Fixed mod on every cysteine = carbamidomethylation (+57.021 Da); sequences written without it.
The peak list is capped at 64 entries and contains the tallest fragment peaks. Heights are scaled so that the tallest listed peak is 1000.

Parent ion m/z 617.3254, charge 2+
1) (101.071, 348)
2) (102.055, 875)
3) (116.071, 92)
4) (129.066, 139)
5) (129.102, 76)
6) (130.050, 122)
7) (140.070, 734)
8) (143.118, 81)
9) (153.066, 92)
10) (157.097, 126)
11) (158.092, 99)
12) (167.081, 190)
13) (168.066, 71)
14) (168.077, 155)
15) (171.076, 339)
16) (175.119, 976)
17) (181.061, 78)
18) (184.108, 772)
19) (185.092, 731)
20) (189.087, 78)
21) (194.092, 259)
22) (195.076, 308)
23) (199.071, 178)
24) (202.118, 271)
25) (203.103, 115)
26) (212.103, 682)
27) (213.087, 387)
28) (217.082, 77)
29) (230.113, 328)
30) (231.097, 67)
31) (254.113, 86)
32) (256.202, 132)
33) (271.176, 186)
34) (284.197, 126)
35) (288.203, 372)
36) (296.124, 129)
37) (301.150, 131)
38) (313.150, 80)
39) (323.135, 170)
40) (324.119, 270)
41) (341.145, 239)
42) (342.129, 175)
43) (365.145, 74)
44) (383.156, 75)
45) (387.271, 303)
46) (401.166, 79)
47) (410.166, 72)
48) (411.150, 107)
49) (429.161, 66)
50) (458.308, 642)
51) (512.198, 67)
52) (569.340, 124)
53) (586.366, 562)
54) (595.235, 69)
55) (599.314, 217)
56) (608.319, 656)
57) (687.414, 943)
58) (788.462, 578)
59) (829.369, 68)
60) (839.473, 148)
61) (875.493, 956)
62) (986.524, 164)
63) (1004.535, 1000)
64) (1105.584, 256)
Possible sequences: {"QTESTTQAVIR": 0.99}
Modifications: none; Backbone bonds with an ion: 10 of 10; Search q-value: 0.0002
Peak annotations: 1004.535: y9; 175.119: y1; 875.493: y8; 687.414: y6; 102.055: Imm-E; 185.092: int. TT-H2O; 212.103: b2-H2O; 608.319: parent-H2O++; 458.308: y4; 788.462: y7; 586.366: y5; 213.087: b2-NH3; 288.203: y2; 101.071: a1; 171.076: int. ST-H2O; 230.113: b2; 387.271: y3; 202.118: a2; 1105.584: y10; 341.145: b3-H2O; 271.176: y2-NH3; 199.071: int. ES-H2O; 342.129: b3-NH3; 986.524: y9-H2O; 301.150: int. TQA; 284.197: int. AVI; 569.340: y5-NH3; 203.103: int. TT; 158.092: y1-NH3; 189.087: int. ST; 217.082: int. ES; 829.369: b8-H2O; 231.097: int. TE; 429.161: b4-NH3

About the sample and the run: The sample comes from Synechococcus elongatus PCC 7942 = FACHB-805. Conditions of this sample: strain: PCC 7942; material: isolated thylakoid membranes; genotype: wild type; medium: BG11; treatment: growth light (40 µmol photons m-2 s-1); time: 14 days. Digested with trypsin. Spectrometer: Q Exactive.